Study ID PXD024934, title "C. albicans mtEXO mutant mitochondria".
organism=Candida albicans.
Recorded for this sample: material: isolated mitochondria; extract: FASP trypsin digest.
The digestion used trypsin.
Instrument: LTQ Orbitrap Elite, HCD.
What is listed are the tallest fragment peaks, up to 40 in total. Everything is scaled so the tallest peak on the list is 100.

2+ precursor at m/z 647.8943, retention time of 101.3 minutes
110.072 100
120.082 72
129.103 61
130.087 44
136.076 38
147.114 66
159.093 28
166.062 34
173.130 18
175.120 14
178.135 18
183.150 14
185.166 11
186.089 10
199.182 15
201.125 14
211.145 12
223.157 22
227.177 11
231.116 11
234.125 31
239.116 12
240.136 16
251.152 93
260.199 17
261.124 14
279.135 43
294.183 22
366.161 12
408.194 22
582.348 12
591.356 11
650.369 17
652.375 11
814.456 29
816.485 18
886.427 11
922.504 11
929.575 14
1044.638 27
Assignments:
110.072	H immonium
129.103	y1-18
130.087	y1-17
147.114	y1
223.157	a2
251.152	b2
260.199	y2
582.348	y10-18(2+)
591.356	y10(2+)
922.504	b8
1044.638	y9
Peptide: LHTTNLIELLK (prob. 0.99)
Molecular formula: C59H103N15O17 | Precursor error: +6.5 ppm | Bonds covered: 5 of 10 | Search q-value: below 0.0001 | Taxon: Candida albicans | Order taken from the database: T3-E8